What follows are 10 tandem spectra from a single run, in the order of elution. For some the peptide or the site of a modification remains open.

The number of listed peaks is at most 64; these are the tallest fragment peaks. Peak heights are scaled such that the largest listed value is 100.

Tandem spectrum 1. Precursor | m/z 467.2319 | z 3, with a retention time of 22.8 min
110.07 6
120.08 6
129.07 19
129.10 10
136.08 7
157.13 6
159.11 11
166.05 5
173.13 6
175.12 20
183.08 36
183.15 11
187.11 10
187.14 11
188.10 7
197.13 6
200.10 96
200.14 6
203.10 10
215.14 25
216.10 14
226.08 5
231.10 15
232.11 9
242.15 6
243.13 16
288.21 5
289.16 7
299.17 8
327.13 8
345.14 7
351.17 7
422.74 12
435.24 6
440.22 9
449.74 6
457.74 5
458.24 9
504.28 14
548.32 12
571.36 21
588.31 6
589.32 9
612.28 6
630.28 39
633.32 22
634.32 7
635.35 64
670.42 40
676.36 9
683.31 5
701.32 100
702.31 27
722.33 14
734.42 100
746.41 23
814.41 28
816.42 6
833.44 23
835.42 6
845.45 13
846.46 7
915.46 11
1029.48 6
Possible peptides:
1. GALENTLAET[Dehydrated]ENR: uncertain, 60%
2. GALENTLAE[Dehydrated]TENR: outside chance, 15%
3. GALENTLAETE[Dehydrated]NR: outside chance, 15%
The doubt is over which residue is modified.
Neutral mass: 1398.674 Da
Peak annotations under the best match: y1 at 175.12, y2 at 289.16, y5 at 630.28, y6 at 701.32, y6++ at 351.17, y7 at 814.41, y8 at 915.46, y8++ at 458.24, b2 at 129.07, b3 at 242.15, y5-H2O at 612.28, y6-H2O at 683.31, int(T[Dehydrated]EN) at 327.13, int(ENT) at 345.14

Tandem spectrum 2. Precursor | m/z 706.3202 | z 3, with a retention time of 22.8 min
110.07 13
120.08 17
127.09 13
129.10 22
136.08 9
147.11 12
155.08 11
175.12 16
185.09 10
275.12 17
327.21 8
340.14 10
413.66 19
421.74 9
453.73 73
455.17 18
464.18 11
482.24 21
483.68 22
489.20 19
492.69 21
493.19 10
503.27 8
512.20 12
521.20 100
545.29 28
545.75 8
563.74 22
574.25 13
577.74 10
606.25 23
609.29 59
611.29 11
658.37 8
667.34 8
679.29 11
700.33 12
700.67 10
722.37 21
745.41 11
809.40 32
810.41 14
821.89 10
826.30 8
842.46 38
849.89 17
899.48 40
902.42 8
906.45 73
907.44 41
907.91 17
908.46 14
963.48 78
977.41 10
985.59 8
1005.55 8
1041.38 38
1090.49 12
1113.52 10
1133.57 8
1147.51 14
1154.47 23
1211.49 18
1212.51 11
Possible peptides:
1. HHQM[Dioxidation]EMTGGLGPSIGMVM[Oxidation]R: outside chance, 35%
2. HHQMEM[Dioxidation]TGGLGPSIGM[Oxidation]VMR: outside chance, 25%
3. HHQM[Dioxidation]EMTGGLGPSIGM[Oxidation]VMR: outside chance, 25%
The doubt is over which residue is modified.
Neutral mass: 2115.939 Da
Peak annotations under the best match: y1 at 175.12, y5 at 609.29, y6 at 722.37, y7 at 809.40, y8 at 906.45, y8++ at 453.73, y9 at 963.48, y9++ at 482.24, y11 at 1133.57, b2 at 275.12, b6 at 826.30, b6++ at 413.66, b7++ at 464.18, b8++ at 492.69, b9 at 1041.38, b9++ at 521.20, b10 at 1154.47, b10++ at 577.74, b11 at 1211.49, b11++ at 606.25, y6-CH4SO at 658.37, y7-CH4SO at 745.41, y8-CH4SO at 842.46, y9-CH4SO at 899.48, b7-H2O++ at 455.17, b8-H2O++ at 483.68, int(GP-CO) at 127.09, int(GP) at 155.08, int(PS) at 185.09, immonium H at 110.07

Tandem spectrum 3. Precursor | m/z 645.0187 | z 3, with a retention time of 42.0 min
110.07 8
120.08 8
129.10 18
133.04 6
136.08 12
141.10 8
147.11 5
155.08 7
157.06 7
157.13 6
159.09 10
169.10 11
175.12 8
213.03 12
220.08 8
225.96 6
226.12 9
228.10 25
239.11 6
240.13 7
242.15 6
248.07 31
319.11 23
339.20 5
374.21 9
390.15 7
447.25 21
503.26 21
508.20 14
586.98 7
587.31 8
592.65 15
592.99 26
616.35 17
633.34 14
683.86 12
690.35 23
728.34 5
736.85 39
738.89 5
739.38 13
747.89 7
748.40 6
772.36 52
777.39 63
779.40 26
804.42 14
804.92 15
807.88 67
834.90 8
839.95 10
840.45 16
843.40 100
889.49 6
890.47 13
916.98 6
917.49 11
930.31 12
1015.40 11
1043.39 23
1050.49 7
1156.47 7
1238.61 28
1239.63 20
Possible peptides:
1. VGPALQKPFSQYLEAQR picked at isotope +1: secure, 99%
Formula: C88H138N24O25 | Intensity explained: 29% | Organism: Scophthalmus maximus | Neutral mass: 1932.034 Da (M+1 peak)
Peak annotations: y1 at 175.12, y3 at 374.21, y4 at 503.26, y5 at 616.35, y6 at 779.40, y10 at 1238.61, y11++ at 683.86, y12++ at 747.89, y13++ at 804.42, y14++ at 839.95, y15+++ at 592.65, y16++ at 916.98, y12-H2O++ at 738.89, y12-NH3++ at 739.38, b7-NH3++ at 339.20, a2 at 129.10, int(GPA) at 226.12, immonium F at 120.08, immonium Y at 136.08, y15+++ 13C at 592.99, y13++ 13C at 804.92, y14++ 13C at 840.45

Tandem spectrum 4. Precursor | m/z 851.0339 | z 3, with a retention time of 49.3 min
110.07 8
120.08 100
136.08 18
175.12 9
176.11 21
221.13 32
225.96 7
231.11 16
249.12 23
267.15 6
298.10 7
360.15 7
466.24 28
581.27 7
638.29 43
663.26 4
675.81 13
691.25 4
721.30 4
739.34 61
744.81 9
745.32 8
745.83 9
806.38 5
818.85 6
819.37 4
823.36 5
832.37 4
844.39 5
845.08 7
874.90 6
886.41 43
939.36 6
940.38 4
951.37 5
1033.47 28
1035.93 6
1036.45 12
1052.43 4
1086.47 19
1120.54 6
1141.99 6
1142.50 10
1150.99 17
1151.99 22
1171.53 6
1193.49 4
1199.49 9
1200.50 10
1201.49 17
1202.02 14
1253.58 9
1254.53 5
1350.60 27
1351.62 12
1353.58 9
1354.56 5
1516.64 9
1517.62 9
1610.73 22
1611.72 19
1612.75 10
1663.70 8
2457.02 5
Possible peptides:
1. FTETYC[Carbamidomethyl]HPYPGYFFTGDGAYR picked at isotope +2: secure, 99%
Formula: C120H153N27O34S | Intensity explained: 69% | Neutral mass: 2550.080 Da (M+2 peak)
Peak annotations: y1 at 175.12, y4 at 466.24, y5 at 581.27, y6 at 638.29, y7 at 739.34, y8 at 886.41, y9 at 1033.47, y11 at 1253.58, y12 at 1350.60, y12++ at 675.81, y14 at 1610.73, y17++ at 1035.93, y18++ at 1086.47, y19++ at 1150.99, b2 at 249.12, b7 at 939.36, b9 at 1199.49, b11 at 1353.58, b12 at 1516.64, b13 at 1663.70, y19-H2O++ at 1141.99, b2-H2O at 231.11, b3-H2O at 360.15, a2 at 221.13, int(C[Carbamidomethyl]H) at 298.10, immonium H at 110.07, immonium F at 120.08, immonium Y at 136.08, y19-H2O++ 13C at 1142.50, b9 13C at 1200.50

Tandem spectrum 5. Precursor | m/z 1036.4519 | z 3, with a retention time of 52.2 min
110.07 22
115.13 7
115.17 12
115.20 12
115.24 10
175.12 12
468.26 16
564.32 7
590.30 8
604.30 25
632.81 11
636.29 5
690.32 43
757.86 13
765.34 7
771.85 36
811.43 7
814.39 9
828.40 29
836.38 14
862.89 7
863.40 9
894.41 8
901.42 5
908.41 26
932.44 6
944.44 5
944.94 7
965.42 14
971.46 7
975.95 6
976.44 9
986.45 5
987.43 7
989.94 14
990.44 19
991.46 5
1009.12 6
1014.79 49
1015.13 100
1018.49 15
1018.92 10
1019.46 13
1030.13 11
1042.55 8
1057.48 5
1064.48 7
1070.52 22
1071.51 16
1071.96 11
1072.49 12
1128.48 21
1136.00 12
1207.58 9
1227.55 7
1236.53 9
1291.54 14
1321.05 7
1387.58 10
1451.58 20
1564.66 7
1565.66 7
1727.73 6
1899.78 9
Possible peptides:
1. RVPDLTEC[Carbamidomethyl]VHGDYLC[Carbamidomethyl]YYEAEM[Oxidation]QWR picked at isotope +1: probable, 95%
Formula: C135H196N36O43S3 | Intensity explained: 72% | Organism: Scophthalmus maximus | Neutral mass: 3106.334 Da (M+1 peak)
Peak annotations: y1 at 175.12, y4 at 636.29, y5 at 765.34, y6 at 836.38, y7 at 965.42, y8 at 1128.48, y9 at 1291.54, y10 at 1451.58, y11 at 1564.66, y12 at 1727.73, y14 at 1899.78, y15++ at 1018.92, b4 at 468.26, b7 at 811.43, b8 at 971.46, b9 at 1070.52, b10 at 1207.58, b10++ at 604.30, b11++ at 632.81, b12++ at 690.32, b13++ at 771.85, b14++ at 828.40, b15++ at 908.41, b16++ at 989.94, b18++ at 1136.00, y7-CH4SO at 901.42, y8-CH4SO at 1064.48, y9-CH4SO at 1227.55, y10-CH4SO at 1387.58, b5-NH3 at 564.32, precursor-CH4SO+++ at 1014.79, precursor-H2O+++ at 1030.13, immonium H at 110.07, b16++ 13C at 990.44, precursor-CH4SO+++ 13C at 1015.13, y11 13C at 1565.66

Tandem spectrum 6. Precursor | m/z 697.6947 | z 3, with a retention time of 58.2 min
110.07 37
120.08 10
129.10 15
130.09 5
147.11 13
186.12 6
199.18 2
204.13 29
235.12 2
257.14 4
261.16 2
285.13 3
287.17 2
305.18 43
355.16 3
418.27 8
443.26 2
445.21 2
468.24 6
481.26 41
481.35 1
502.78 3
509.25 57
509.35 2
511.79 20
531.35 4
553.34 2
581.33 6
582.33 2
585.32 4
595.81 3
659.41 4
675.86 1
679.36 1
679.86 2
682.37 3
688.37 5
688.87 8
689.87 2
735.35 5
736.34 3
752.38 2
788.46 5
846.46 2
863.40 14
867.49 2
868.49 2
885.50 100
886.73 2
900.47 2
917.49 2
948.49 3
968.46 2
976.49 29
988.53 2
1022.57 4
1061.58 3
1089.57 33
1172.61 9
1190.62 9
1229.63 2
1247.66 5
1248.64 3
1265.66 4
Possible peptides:
1. LLSLTNEEAMAANEELTIK picked at isotope +1: favoured, 65%
Neutral mass: 2090.062 Da (M+1 peak)
Peak annotations: y1 at 147.11, y7 at 846.46, y8 at 917.49, y9 at 988.53, y11 at 1190.62, y11++ at 595.81, b8 at 900.47, y1-H2O at 129.10, y1-NH3 at 130.09, y11-H2O at 1172.61, a2 at 199.18

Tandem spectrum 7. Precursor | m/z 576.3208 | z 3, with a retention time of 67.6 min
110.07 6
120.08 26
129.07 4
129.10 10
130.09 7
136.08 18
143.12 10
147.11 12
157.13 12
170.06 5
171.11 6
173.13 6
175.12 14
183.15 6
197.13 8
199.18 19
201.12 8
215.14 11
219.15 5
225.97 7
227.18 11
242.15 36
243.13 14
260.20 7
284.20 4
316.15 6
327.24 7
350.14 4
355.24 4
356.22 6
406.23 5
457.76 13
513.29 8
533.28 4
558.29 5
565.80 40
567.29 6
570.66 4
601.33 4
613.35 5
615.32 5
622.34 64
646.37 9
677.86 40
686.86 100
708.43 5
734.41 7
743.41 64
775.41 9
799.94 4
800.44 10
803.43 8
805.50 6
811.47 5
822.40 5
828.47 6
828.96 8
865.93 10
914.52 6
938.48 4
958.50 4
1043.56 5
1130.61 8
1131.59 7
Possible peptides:
1. AGLLELSELH[Carbamidomethyl]AFTLR: favoured, 65%
Neutral mass: 1725.941 Da
Peak annotations: y1 at 175.12, y7 at 914.52, y7++ at 457.76, y8 at 1043.56, y9 at 1130.61, y9++ at 565.80, y10++ at 622.34, y11++ at 686.86, y12++ at 743.41, y13++ at 799.94, y14++ at 828.47, b2 at 129.07, b3 at 242.15, b4 at 355.24, y8-H2O++ at 513.29, y11-H2O++ at 677.86, y12-H2O++ at 734.41, a4 at 327.24, precursor-NH3+++ at 570.66, int(GL-CO) at 143.12, int(GL) at 171.11, int(LS-CO) at 173.13, int(TL-H2O) at 197.13, int(LL-CO) at 199.18, int(LS) at 201.12, int(TL) at 215.14, int(LL) at 227.18, int(GLL) at 284.20, int(LLE) at 356.22, immonium H at 110.07, immonium F at 120.08, y14++ 13C at 828.96

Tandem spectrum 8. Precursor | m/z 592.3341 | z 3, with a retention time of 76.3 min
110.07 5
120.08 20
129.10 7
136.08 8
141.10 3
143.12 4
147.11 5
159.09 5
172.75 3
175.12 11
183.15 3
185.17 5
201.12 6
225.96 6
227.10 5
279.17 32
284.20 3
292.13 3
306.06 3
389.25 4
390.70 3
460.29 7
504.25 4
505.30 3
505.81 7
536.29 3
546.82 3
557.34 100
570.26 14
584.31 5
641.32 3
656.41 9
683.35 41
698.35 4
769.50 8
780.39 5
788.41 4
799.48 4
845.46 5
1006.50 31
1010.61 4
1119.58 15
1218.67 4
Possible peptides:
1. [Carbamidomethyl]-DFLHLPPEIVPATLR: outside chance, 35%
2. DFLH[Carbamidomethyl]LPPEIVPATLR: outside chance, 30%
The doubt is over which residue is modified.
Neutral mass: 1773.980 Da
Peak annotations under the best match: y1 at 175.12, y3 at 389.25, y4 at 460.29, y5 at 557.34, y5++ at 279.17, y6 at 656.41, y7 at 769.50, y10++ at 546.82, b4 at 570.26, b5 at 683.35, b6 at 780.39, b6++ at 390.70, b8 at 1006.50, b9 at 1119.58, b10 at 1218.67, a2 at 292.13, int(PE) at 227.10, immonium H at 110.07, immonium F at 120.08

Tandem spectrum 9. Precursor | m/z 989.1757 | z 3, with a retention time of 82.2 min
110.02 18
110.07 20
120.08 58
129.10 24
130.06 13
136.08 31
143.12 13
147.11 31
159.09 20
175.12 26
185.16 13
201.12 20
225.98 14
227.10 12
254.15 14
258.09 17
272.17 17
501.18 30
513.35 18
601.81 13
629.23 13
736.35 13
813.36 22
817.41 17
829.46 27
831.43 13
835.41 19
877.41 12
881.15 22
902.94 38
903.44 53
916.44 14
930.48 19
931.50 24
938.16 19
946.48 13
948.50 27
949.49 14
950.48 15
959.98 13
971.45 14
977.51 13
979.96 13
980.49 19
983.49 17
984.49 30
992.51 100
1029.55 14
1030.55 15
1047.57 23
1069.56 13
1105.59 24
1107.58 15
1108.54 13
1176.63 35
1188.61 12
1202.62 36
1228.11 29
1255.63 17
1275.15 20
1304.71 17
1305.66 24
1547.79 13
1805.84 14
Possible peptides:
1. VTALYGETIVIPC[Carbamidomethyl]NEGAALPEDLMFIK picked at isotope +1: probable, 85%
2. VTALYGETIVIPC[Carbamidomethyl]N[Deamidated]EGAALPEDLMFIK: outside chance, 5%
A deamidated peptide is hard to tell from a heavier isotope of the unmodified one.
Formula: C134H214N30O41S2 | Intensity explained: 49% | Neutral mass: 2964.505 Da (M+1 peak)
Peak annotations under the best match: y1 at 147.11, y8 at 992.51, y9 at 1105.59, y10 at 1176.63, y12 at 1304.71, y14 at 1547.79, y16++ at 902.94, b2 at 201.12, b8 at 835.41, b9 at 948.50, b10 at 1047.57, y1-H2O at 129.10, y17-H2O++ at 950.48, y20-NH3++ at 1107.58, b3-H2O at 254.15, b8-H2O at 817.41, b9-H2O at 930.48, b10-H2O at 1029.55, int(PC[Carbamidomethyl]NE) at 501.18, int(PC[Carbamidomethyl]NEGA) at 629.23, immonium F at 120.08, immonium Y at 136.08, y16++ 13C at 903.44, b10-H2O 13C at 1030.55

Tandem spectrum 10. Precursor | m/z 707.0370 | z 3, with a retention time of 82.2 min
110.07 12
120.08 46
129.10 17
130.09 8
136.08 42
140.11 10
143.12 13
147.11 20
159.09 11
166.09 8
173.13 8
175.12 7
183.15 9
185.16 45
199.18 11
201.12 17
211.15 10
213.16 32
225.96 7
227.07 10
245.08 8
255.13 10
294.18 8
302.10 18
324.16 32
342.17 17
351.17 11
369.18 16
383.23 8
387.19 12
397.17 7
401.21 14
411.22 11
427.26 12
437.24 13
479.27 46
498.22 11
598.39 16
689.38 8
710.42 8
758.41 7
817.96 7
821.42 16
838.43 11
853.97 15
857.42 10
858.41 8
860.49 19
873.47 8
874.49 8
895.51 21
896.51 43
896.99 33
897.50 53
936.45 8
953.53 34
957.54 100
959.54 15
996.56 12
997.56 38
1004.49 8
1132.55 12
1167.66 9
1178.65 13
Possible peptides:
1. QGILLGQYLGAFSLM[Oxidation]DTFK picked at isotope +1: uncertain, 60%
Neutral mass: 2118.089 Da (M+1 peak)
Peak annotations: y1 at 147.11, y2 at 294.18, y7 at 857.42, y8 at 1004.49, y10 at 1132.55, b7 at 710.42, b8 at 873.47, y1-H2O at 129.10, y1-NH3 at 130.09, immonium F at 120.08, immonium Y at 136.08

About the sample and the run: Sample from Scophthalmus maximus. Sample details: material: liver lipid droplets; time: 48 hours post-injection; treatment: PBS injection (control). Enzyme: trypsin. Instrument: Q Exactive HF, HCD.